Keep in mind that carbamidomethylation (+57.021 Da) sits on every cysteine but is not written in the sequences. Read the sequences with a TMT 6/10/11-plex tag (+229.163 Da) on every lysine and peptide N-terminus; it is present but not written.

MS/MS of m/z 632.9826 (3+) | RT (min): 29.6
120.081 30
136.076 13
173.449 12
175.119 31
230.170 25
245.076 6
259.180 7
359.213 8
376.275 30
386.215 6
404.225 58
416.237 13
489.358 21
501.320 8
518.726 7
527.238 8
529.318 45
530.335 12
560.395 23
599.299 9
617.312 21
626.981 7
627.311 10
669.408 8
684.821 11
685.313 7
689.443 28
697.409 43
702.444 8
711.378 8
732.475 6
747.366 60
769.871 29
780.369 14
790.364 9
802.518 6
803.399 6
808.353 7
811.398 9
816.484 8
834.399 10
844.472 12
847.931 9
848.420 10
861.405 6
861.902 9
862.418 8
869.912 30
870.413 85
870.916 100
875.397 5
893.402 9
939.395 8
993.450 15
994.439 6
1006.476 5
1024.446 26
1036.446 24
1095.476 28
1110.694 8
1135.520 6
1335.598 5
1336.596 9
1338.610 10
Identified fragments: 120.081: imm F, 175.119: y1, 230.170: cleaved tag, 359.213: b1, 386.215: y3-H2O, 404.225: y3, 416.237: b2, 501.320: a3, 518.726: y9-NH3 2+, 527.238: y9 2+, 529.318: b3, 626.981: parent-H2O 3+, 627.311: parent-NH3 3+, 669.408: a5, 684.821: y12 2+, 697.409: b5, 769.871: y14 2+, 808.353: y7-NH3, 816.484: a6, 844.472: b6, 939.395: y8-NH3, 1036.446: y9-NH3
Best candidate: EGLPAFPMGNIDQTR + a sodium ion in place of a proton (+21.982 Da) (site open) (0.90)
Protein match: Ketol-acid reductoisomerase, chloroplastic (At3g58610, Q05758); Residues: 420-434; Taxon: Arabidopsis thaliana; Measured neutral mass: 1895.926 Da

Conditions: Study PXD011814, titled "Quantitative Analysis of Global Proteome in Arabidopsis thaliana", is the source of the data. The sample comes from Arabidopsis thaliana. The sample: material: seedling. Protease: trypsin. Setup: Q Exactive, HCD.